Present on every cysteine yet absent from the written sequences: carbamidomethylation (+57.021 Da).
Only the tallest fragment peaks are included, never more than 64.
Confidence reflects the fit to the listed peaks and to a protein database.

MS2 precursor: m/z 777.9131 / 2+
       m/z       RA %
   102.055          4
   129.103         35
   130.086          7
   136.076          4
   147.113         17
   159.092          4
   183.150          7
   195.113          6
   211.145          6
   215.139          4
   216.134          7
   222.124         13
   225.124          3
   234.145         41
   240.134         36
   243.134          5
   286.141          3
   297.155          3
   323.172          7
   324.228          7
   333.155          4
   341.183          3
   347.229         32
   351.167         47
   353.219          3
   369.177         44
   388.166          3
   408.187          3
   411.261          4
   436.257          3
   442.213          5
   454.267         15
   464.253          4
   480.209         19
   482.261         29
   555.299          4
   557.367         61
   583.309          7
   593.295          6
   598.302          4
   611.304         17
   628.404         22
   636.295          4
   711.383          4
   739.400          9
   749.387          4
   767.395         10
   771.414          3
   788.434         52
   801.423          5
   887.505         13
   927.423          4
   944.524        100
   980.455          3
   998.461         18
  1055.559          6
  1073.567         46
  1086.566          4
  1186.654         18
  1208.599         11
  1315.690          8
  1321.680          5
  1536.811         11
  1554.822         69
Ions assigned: y9 (944.524); precursor (1554.822); y5 (557.367); y7 (788.434); b3-H2O (351.167); y10 (1073.567); b3 (369.177); y2 (234.145); b2 (240.134); y1-H2O (129.103); y3 (347.229); b4 (482.261); y6 (628.404); y11 (1186.654); b9 (998.461); b5 (611.304); y1 (147.113); a4 (454.267); b2-H2O (222.124); y8 (887.505); b11 (1208.599); b7 (767.395); a7 (739.400); y12 (1315.690); int PIL (324.228); int PI-CO (183.150); a5 (583.309); y1-NH3 (130.086); y2-H2O (216.134); y10-H2O (1055.559); b5-H2O (593.295); int PI (211.145); int EL (243.134); int CAPI (442.213); b12 (1321.680); b8 (927.423); int EL-CO (215.139); imm. E (102.055); int PILS (411.261); b4-H2O (464.253); b7-H2O (749.387); y7-NH3 (771.414); a3 (341.183); b9-H2O (980.455); int EGV (286.141); int GVCA (388.166); int EL-H2O (225.124)
Best hit: [Gln->pyro-Glu]-QKELEGVCAPILSK [0.99]
Modified residues: cyclisation to pyroglutamate on the N-terminus
Chemical formula: C68H115N17O22S
Error: -0.4 ppm
Bonds covered: 11 of 13
Taxon: Trypanosoma brucei
Precursor neutral mass: 1553.812 Da
Residues the ladder does not order: Q1-K2, P10-I11

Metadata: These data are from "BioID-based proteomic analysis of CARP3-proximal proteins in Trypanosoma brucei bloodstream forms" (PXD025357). Material from Trypanosoma brucei was analysed. Conditions of this sample: material: cells; time: bloodstream form. The proteins had been digested by trypsin. Which instrument? Q Exactive. Where isotope peaks gave a fragment's charge, it was converted to its singly charged m/z.